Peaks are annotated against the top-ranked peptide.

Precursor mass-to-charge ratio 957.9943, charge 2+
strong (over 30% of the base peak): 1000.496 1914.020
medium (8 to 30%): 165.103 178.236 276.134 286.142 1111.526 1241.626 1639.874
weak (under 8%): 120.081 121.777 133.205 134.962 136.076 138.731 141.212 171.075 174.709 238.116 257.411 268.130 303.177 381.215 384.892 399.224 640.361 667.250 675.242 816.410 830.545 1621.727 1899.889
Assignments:
m/z 1000.496: y_9+
m/z 1241.626: y_11+ +IQ
m/z 1639.874: y_15+
m/z 276.134: b_2+ +FQ
m/z 1111.526: y_10-NH3+
m/z 268.130: int PST-H2O
m/z 286.142: int PST
m/z 399.224: int PSTI
m/z 120.081: imm. F
ID: FQPSTIIQPPEDTSINK
How sure: uncertain, 60%
Observed mass: 1913.974 Da

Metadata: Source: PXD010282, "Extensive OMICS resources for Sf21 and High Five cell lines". Species in the dataset: Spodoptera frugiperda and Trichoplusia ni. Sample details: strain: High Five; material: cells; extract: tryptic peptides, high pH reversed-phase prefractionated; method: MaxQuant Andromeda peak list, HCD FTMS. Protein digestion was performed with trypsin. These are deconvoluted peaks, so an ion of higher charge, the precursor included, can appear at its 1+ m/z.